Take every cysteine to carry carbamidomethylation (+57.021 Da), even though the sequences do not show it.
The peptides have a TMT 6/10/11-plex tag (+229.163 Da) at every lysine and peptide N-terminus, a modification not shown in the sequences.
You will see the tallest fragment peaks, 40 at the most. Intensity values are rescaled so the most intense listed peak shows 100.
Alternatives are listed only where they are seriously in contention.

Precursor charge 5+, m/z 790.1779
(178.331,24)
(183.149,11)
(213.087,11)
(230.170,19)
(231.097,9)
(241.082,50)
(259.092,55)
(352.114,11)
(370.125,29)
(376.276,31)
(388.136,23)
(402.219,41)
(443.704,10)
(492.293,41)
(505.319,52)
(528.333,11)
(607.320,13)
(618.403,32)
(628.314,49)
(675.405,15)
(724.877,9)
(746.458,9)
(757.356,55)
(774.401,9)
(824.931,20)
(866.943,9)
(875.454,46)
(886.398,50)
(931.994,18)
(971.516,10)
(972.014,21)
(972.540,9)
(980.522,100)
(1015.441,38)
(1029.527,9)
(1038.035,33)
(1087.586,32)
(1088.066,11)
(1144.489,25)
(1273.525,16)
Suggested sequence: GDPEEEEEEEEELVDPLTTVREQCEQLEK - secure, 99%
PTMs: only the fixed ones
Elemental formula: C159[13C]8H266N38[15N]2O67S
Theoretical neutral mass: 3945.8567 Da
Mass error: -0.9 ppm
Backbone bonds with an ion: 18 of 28
Neutral mass: 3945.853 Da
Cleavage: one end was not made by the enzyme
Explained peaks:
(178.331,24) none
(183.149,11) none
(213.087,11) internal-DP
(230.170,19) tag ion
(231.097,9) internal-EE-CO
(241.082,50) internal-EE-H2O
(259.092,55) internal-EE
(352.114,11) none
(370.125,29) internal-EEE-H2O
(376.276,31) y1
(388.136,23) internal-EEE
(402.219,41) b2
(443.704,10) none
(492.293,41) none
(505.319,52) y2
(528.333,11) none
(607.320,13) none
(618.403,32) y3
(628.314,49) b4
(675.405,15) none
(724.877,9) y9(2+)
(746.458,9) y4
(757.356,55) b5
(774.401,9) y10(2+)
(824.931,20) y11(2+)
(866.943,9) y12-NH3(2+)
(875.454,46) y12(2+)
(886.398,50) b6
(931.994,18) y13(2+)
(971.516,10) y14-H2O(2+)
(972.014,21) y14-NH3(2+)
(972.540,9) none
(980.522,100) y14(2+)
(1015.441,38) b7
(1029.527,9) y15-NH3(2+)
(1038.035,33) y15(2+)
(1087.586,32) none
(1088.066,11) none
(1144.489,25) b8
(1273.525,16) b9

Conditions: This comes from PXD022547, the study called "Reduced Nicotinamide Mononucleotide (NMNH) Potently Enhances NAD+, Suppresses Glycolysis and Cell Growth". Biological source: Homo sapiens. Recorded for this sample: material: cultured cells. The peptides come from proteins digested with trypsin. Setup: Orbitrap Fusion Lumos, HCD.